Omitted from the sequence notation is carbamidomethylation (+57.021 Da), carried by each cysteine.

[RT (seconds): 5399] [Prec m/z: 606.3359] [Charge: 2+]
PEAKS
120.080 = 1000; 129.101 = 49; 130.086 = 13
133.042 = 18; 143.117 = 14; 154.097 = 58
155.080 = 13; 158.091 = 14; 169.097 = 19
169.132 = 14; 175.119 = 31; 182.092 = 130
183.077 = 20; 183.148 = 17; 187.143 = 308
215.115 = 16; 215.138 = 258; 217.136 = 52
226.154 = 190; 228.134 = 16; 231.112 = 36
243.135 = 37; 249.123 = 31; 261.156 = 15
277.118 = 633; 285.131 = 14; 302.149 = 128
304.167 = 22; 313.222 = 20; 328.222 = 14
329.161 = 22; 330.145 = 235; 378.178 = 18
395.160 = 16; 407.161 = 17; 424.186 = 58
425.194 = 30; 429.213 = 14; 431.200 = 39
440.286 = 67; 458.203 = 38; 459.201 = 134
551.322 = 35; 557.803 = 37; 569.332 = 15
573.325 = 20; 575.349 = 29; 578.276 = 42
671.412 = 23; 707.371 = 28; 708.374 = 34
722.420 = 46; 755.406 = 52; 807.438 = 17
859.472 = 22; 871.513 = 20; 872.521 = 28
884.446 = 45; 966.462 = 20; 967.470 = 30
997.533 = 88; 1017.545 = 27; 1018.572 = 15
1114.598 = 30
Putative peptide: TILEWEPKPV
P(correct): 99%
Other possibilities: n/a
Modifications: none; Elemental formula: C58H90N12O16; Explained intensity: 19%; Bond coverage: 6 of 9; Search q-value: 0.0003; Taxon: Homo sapiens; Neutral mass: 1210.657 Da; Stretches of unproven order: T1-I2, P7-K8, P9-V10
Annotation:
187.143 a2+
215.138 b2+
328.222 b3+
440.286 y4+
551.322 y5-H2O+
569.332 y5+
755.406 y6+
884.446 y7+
997.533 b8+

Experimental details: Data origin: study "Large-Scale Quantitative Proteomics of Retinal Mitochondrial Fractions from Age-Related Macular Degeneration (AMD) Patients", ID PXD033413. The origin of the sample is Homo sapiens. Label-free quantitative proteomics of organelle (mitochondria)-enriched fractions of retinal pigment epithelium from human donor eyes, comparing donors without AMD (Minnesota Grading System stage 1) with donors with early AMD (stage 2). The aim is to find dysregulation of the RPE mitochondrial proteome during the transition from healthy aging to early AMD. The sample: material: retinal pigment epithelium, organelle-enriched fraction; clinical group: early AMD (Minnesota Grading System stage 2). Protease: trypsin. Instrument = Orbitrap Fusion Lumos.